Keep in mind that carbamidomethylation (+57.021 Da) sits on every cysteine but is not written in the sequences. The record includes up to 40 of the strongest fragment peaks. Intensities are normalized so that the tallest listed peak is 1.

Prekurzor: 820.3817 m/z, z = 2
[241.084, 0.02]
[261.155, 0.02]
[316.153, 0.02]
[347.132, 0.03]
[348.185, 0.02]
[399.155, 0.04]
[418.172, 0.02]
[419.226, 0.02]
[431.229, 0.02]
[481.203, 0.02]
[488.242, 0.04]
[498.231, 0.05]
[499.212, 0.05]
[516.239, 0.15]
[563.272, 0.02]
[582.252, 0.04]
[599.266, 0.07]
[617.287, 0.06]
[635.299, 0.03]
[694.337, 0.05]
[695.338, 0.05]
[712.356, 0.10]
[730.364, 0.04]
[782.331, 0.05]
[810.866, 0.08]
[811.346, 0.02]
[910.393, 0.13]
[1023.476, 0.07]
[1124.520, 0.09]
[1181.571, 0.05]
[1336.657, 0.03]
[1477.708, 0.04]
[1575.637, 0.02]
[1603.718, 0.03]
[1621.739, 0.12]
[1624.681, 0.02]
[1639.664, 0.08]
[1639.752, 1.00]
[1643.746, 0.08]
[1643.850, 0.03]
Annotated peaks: y2 261.155 | y3 348.185 | y4 419.226 | y6 635.299 | y7 782.331 | y8 910.393 | y9 1023.476 | y10 1124.520 | b6 516.239 | b7 617.287 | b8 730.364 | b5-18 399.155 | b6-18 498.231 | b6-17 499.212 | b8-18 712.356 | a6 488.242 | precursor 1639.752
Best hit: SGTGNVTIQM(+15.99)TDASNK (0.99)
Monoisotopic mass: 1638.7519 Da; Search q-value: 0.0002; Source protein: Outer membrane autotransporter barrel domain protein (Amuc_0687, B2UPY9); Location: 70-85; Organism: Akkermansia muciniphila; Precursor neutral mass: 1638.749 Da; Specificity: one end was not made by the enzyme; Order taken from the database: S1-V6, T11-D12, N15-K16

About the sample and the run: Sample from Akkermansia muciniphila ATCC BAA-835. Sample details: strain: ATCC BAA-835; treatment: monoculture; medium: BHI base medium; material: cell pellet; time: 24 h. Protease used: trypsin. Source instrument: timsTOF Pro.